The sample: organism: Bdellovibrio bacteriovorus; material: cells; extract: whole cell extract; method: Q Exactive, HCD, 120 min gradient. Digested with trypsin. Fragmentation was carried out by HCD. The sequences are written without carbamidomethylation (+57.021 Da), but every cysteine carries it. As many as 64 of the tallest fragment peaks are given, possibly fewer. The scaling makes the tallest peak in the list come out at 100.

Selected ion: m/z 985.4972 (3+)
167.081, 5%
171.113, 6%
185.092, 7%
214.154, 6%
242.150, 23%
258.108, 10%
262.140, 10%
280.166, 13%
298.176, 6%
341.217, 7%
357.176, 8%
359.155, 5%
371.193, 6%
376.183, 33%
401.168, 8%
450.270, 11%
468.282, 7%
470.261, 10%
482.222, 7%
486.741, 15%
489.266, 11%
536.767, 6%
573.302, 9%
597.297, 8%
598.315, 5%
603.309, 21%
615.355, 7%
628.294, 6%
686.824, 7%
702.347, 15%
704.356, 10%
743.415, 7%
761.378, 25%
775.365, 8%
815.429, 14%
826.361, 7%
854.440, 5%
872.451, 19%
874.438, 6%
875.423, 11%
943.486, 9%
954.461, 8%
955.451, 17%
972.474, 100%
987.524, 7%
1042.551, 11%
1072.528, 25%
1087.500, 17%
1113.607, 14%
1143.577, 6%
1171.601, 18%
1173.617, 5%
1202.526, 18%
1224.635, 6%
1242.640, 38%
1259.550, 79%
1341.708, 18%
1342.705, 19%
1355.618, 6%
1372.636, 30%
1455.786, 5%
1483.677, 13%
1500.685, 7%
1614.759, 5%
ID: VAPSIFQELGAEVIQLGDDPNGTNINDK
Assignment confidence: near certain
Modifications: none
Molecular formula: C128H204N34O46
Precursor error: +1.0 ppm
Bond coverage: 21 of 27
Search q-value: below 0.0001
Taxon: Bdellovibrio bacteriovorus
Stretches of unproven order: V1-A2, P3-I5, L9-G10, A11-E12, D27-K28
Peak labels:
167.08: PS-H2O internal
171.11: b2
185.09: PS internal
214.15: IQ-CO internal
242.15: IQ internal
258.11: QE internal
262.14: y2
280.17: PSI-H2O internal
298.18: PSI internal
341.22: VIQ internal
357.18: GAEV internal
359.16: y3-NH3
371.19: QEL internal
376.18: y3
401.17: LGDD internal
450.27: b5-H2O
468.28: b5
470.26: EVIQ internal
486.74: y9 2+
489.27: y4
573.30: PSIFQ internal
597.30: PNGTNI internal
603.31: y5
615.36: b6
686.82: y13 2+
702.35: PSIFQE internal
704.36: y6
743.42: b7
761.38: y7
854.44: b8-H2O
872.45: b8
875.42: y8
954.46: y9-H2O
955.45: y9-NH3
972.47: y9
1042.55: b10
1087.50: y10
1202.53: y11
1224.64: b12-H2O
1242.64: b12
1259.55: y12
1341.71: b13
1342.71: b13 iso1
1355.62: y13-NH3
1372.64: y13
1483.68: y14-NH3
1500.69: y14